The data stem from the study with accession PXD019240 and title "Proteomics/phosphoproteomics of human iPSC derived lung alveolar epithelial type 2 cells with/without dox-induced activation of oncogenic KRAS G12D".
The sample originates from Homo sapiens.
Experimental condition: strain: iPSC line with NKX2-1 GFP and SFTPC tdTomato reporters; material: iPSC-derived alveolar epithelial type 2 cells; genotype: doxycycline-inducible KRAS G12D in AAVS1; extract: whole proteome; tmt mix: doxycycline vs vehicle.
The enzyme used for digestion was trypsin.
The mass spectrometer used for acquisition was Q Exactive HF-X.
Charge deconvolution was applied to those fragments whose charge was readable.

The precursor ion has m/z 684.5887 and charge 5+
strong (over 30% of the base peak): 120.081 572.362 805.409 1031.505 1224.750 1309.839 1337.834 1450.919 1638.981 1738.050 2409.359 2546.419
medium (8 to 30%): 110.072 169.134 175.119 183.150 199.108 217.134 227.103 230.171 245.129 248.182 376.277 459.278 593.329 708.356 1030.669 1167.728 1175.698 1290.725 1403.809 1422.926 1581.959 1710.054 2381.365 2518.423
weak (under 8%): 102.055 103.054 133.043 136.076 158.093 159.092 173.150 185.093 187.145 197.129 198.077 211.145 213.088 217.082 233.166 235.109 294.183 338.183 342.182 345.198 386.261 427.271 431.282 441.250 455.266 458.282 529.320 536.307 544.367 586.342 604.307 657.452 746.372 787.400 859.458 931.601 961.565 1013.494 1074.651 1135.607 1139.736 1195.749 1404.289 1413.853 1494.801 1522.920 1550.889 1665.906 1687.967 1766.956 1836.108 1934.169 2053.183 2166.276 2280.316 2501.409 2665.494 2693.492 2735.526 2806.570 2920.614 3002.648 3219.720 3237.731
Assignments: 376.28 (y1 +K[TMT6plex]); 536.31 (y2 +C[Carbamidomethyl]); 593.33 (y3 +G); 708.36 (y4 +D); 805.41 (y5 +P); 1031.51 (y7 +PE); 931.60 (b5); 1030.67 (b6 +V); 1167.73 (b7 +H); 1224.75 (b8 +G); 1337.83 (b9 +I); 1450.92 (b10 +L); 1581.96 (b11 +M); 1638.98 (b12 +G); 1738.05 (b13 +V); 1934.17 (b15 +PV); 787.40 (y5-H2O); 1013.49 (y7-H2O); 1139.74 (a7); 1309.84 (a9); 1422.93 (a10); 1710.05 (a13); 169.13 (internal VP-CO); 183.15 (internal PI-CO); 185.09 (internal PD-CO); 197.13 (internal VP); 199.11 (internal PE-CO); 211.15 (internal PI); 213.09 (internal PD); 217.13 (internal PF-CO); 227.10 (internal PE); 245.13 (internal PF); 294.18 (internal PVP); 342.18 (internal PFP); 441.25 (internal PVPF); 455.27 (internal PFPI); 102.06 (immonium E); 110.07 (immonium H); 120.08 (immonium F); 133.04 (immonium C(cam)); 230.17 (tag ion)
Candidates:
1. [TMT6plex]-SSK[TMT6plex]AVVHGILMGVPVPFPIPEPDGC[Carbamidomethyl]K[TMT6plex]: 99%
Chemical formula: C148[13C]12H259N34[15N]3O40S2
Share of listed intensity explained: 68%
Bonds covered: 16 of 25
Protein match: NPC intracellular cholesterol transporter 2 (NPC2, P61916)
Protein positions: 69-94
Taxon: Homo sapiens
Precursor neutral mass: 3417.907 Da